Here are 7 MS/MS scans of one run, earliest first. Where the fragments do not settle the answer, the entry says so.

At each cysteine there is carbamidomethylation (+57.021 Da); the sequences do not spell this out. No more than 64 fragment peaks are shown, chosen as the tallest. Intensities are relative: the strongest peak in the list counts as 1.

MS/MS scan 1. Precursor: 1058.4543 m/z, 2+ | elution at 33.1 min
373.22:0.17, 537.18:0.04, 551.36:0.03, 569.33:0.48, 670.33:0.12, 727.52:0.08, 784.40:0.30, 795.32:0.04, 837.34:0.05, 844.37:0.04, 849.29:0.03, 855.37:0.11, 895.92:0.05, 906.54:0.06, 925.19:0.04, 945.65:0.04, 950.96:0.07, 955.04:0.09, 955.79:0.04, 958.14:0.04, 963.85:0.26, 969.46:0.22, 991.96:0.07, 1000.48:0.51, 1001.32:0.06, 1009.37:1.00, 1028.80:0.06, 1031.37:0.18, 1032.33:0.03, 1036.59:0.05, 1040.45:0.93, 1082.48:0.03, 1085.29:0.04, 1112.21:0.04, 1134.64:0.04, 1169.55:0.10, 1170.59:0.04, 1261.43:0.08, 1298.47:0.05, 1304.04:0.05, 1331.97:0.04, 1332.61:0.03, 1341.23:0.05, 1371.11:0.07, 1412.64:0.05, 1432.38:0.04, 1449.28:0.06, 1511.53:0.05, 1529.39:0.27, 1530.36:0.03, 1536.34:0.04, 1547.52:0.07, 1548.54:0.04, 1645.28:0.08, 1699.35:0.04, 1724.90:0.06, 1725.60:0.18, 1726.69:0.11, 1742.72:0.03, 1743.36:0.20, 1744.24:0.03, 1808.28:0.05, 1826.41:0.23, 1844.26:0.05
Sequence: TSSTCS(+79.97)NESLNAGGTPVTPR, probability 0.50 or TSS(+79.97)TCSNESLNAGGTPVTPR, probability 0.15 or TS(+79.97)STCSNESLNAGGTPVTPR, probability 0.15 or T(+79.97)SSTCSNESLNAGGTPVTPR, probability 0.10
Same sequence; the site is what is uncertain.
Marked peaks (best match): y3 at 373.22, y5 at 569.33, y6 at 670.33, y7 at 727.52, y8 at 784.40, y9 at 855.37, y10 at 969.46, y11 at 1082.48, y12 at 1169.55, y14 at 1412.64, b5 at 537.18, b11 at 1261.43, b15 at 1547.52, y5-H2O at 551.36, y9-H2O at 837.34, y17-H3PO4 at 1742.72, b8-H3PO4 at 849.29, b15-H2O at 1529.39, b17-H2O at 1725.60, prec-H3PO4(2+) at 1009.37, y12+i at 1170.59, b15-H2O+i at 1530.36, b15+i at 1548.54, b17-H2O+i at 1726.69

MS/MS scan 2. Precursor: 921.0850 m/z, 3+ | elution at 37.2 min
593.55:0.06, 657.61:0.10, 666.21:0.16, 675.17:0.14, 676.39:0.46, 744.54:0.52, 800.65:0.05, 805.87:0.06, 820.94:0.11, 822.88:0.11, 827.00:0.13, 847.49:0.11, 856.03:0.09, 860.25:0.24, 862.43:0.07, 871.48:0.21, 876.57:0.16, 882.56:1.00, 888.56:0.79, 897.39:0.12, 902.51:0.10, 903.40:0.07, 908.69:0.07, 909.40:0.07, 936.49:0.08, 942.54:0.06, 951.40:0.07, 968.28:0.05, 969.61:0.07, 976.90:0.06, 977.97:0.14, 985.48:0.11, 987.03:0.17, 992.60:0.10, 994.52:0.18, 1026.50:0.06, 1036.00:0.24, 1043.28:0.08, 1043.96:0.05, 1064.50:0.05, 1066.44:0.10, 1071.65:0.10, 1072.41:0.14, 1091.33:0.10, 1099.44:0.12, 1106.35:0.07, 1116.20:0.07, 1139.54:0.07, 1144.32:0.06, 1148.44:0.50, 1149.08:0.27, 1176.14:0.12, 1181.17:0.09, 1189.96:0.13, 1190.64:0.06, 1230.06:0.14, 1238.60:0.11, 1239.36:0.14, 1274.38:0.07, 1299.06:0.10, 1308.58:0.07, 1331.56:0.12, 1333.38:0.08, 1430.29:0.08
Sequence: ANVT(+79.97)PQSS(+79.97)SELRPTTTAALGSGQEAK, probability 0.45 or ANVT(+79.97)PQSSS(+79.97)ELRPTTTAALGSGQEAK, probability 0.25 or ANVT(+79.97)PQS(+79.97)SSELRPTTTAALGSGQEAK, probability 0.25
Same sequence; the site is what is uncertain.
Marked peaks (best match): y7 at 676.39, y9 at 860.25, y14 at 1331.56, y14(2+) at 666.21, y15(2+) at 744.54, y19(2+) at 992.60, y20(2+) at 1036.00, y22(2+) at 1148.44, b11 at 1274.38, b12 at 1430.29, b17(2+) at 951.40, b19(2+) at 1043.28, b20(2+) at 1072.41, y22-H2O(2+) at 1139.54, y23-H3PO4(2+) at 1189.96, y23-H2O(2+) at 1230.06, b14-H2O(2+) at 805.87, b17-H3PO4(2+) at 902.51, b18-H2O(2+) at 977.97, b19-H3PO4(2+) at 994.52, b21-H3PO4(2+) at 1066.44, b21-H2O(2+) at 1106.35, b25-H2O(2+) at 1299.06, b18(2+) or y20-H3PO4(2+) at 987.03, y23(2+) or y24-H3PO4(2+) at 1239.36, prec-H3PO4(3+) at 888.56

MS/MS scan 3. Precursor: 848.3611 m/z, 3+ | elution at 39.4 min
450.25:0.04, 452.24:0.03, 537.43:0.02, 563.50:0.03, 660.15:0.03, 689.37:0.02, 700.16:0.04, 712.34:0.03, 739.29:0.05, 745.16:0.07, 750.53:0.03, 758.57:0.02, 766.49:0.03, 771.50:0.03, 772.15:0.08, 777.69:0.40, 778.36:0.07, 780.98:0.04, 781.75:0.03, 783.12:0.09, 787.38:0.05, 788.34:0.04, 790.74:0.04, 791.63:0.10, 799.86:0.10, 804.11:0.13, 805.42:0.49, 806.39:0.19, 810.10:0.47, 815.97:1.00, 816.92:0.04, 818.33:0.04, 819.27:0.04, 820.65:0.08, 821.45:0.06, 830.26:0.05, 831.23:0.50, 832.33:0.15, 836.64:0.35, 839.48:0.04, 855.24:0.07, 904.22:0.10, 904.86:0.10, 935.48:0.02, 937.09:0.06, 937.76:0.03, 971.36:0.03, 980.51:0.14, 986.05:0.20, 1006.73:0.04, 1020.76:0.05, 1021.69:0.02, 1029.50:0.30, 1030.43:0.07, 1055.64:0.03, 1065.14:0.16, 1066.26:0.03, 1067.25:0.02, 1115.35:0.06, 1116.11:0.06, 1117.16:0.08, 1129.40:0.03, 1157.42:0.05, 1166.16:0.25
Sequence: LVTTASYS(+79.97)SGDS(+79.97)QAIDSHISTSR, probability 0.40 or LVTTASYSS(+79.97)GDS(+79.97)QAIDSHISTSR, probability 0.20 or LVTTASYS(+79.97)S(+79.97)GDSQAIDSHISTSR, probability 0.20 or something else, probability 0.20
Same sequence; the site is what is uncertain.
Marked peaks (best match): y4 at 450.25, y7 at 787.38, y15(2+) at 820.65, y16(2+) at 904.22, y17(2+) at 986.05, y19(2+) at 1065.14, y21(2+) at 1166.16, y17-H3PO4(2+) at 937.09, y18-H3PO4(2+) at 980.51, y21-H3PO4(2+) at 1117.16, b8-H3PO4 at 805.42, y14(2+) or y21(3+) at 777.69, y18(2+) or b10-H2O at 1029.50, prec-H3PO4(3+) at 815.97, b8-H3PO4+i at 806.39

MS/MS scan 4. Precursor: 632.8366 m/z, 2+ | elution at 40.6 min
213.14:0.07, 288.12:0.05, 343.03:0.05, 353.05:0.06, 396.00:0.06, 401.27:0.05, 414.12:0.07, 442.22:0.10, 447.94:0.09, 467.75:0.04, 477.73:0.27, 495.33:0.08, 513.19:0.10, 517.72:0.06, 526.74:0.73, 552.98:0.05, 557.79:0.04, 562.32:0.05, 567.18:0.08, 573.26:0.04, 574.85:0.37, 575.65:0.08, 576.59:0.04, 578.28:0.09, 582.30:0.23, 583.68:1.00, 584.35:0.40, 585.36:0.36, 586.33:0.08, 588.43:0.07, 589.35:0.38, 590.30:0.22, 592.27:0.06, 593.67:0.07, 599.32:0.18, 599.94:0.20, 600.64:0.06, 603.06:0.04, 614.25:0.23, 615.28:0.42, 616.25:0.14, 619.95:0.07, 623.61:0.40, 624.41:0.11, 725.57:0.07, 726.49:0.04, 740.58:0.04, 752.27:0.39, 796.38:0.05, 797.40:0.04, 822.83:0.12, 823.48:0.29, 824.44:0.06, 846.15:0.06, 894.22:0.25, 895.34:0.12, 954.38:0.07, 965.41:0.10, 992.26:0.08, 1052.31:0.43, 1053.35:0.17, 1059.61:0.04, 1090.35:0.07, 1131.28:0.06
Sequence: LVSAAAS(+79.97)PSLIR, probability 0.98
Error: -0.1 ppm
Order not fixed by the main ion series: L1-V2, S7-S9
Marked peaks: y2 at 288.12, y3 at 401.27, y6 at 752.27, y7 at 823.48, y8 at 894.22, y8(2+) at 447.94, y9 at 965.41, y10 at 1052.31, y10(2+) at 526.74, b2 at 213.14, b5 at 442.22, b6 at 513.19, b11 at 1090.35, y8-H3PO4 at 796.38, y10-H3PO4 at 954.38, y10-H3PO4(2+) at 477.73, b4-H2O at 353.05, b6-H2O at 495.33, b7-H3PO4 at 582.30, b9-H2O at 846.15, a4 at 343.03, a5 at 414.12, prec-H3PO4(2+) at 583.68, prec-H2O(2+) at 623.61, y7+i at 824.44, y8+i at 895.34, y10+i at 1053.35

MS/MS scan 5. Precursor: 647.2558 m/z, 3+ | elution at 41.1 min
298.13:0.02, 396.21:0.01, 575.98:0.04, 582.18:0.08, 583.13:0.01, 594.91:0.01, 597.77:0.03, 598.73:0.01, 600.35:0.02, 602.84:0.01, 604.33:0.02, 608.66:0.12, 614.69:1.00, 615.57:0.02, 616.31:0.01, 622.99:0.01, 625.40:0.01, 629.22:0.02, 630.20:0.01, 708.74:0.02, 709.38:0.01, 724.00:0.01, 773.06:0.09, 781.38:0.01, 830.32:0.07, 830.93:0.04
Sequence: S(+79.97)LDGASVS(+79.97)ENHEIYMK, probability 0.45 or S(+79.97)LDGAS(+79.97)VSENHEIYMK, probability 0.40
Same sequence; the site is what is uncertain.
Marked peaks (best match): y13(2+) at 773.06, y14(2+) at 830.32, b3-H3PO4 at 298.13, prec-H3PO4(3+) at 614.69

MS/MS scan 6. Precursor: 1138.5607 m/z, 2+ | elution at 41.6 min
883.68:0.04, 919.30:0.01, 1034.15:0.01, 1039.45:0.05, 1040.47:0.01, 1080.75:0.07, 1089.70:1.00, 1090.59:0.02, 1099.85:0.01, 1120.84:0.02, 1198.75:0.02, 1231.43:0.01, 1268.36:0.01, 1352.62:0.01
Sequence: (+42.01)-S(+79.97)ETAPAASSTLVPAPVEKPSSK, probability 0.75 or (+42.01)-SET(+79.97)APAASSTLVPAPVEKPSSK, probability 0.05 or something else, probability 0.20
Same sequence; the site is what is uncertain.
Marked peaks (best match): y10 at 1039.45, y18(2+) at 883.68, y11-H2O at 1120.84, b11-H3PO4 at 1040.47, prec-H3PO4(2+) at 1089.70

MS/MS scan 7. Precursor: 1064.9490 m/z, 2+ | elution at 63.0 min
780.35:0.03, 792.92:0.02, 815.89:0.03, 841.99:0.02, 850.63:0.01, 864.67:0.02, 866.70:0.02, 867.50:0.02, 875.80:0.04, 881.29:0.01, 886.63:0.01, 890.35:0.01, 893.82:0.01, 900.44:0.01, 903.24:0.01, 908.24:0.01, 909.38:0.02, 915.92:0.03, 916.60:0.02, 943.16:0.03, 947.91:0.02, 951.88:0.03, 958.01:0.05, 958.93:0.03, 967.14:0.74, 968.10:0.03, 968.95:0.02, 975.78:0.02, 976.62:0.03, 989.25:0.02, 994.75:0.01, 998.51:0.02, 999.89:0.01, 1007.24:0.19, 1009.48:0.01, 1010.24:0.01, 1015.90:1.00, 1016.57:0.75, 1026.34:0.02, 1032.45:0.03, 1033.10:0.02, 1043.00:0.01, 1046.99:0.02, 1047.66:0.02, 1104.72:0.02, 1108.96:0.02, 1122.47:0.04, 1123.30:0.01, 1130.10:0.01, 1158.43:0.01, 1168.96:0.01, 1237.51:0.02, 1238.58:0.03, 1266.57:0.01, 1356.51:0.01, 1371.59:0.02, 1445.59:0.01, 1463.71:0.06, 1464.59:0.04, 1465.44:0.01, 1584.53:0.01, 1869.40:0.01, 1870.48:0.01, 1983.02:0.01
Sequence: S(+79.97)LMSS(+79.97)PEDLTKDFEELK, probability 0.45 or SLMS(+79.97)S(+79.97)PEDLTKDFEELK, probability 0.40 or something else, probability 0.15
Same sequence; the site is what is uncertain.
Marked peaks (best match): y6 at 780.35, y9 at 1122.47, y12 at 1463.71, y13(2+) at 815.89, b8 at 1007.24, y15-H3PO4(2+) at 875.80, y15-H2O(2+) at 915.92, b16-H3PO4(2+) at 943.16, prec-H3PO4(2+) at 1015.90

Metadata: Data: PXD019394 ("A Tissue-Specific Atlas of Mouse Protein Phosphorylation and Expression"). In terms of species, the sample is from Mus musculus. Protease: trypsin. The spectra come from LTQ Orbitrap, and fragmentation was by CID. Fragments were measured at unit resolution, so match them within 0.5 m/z.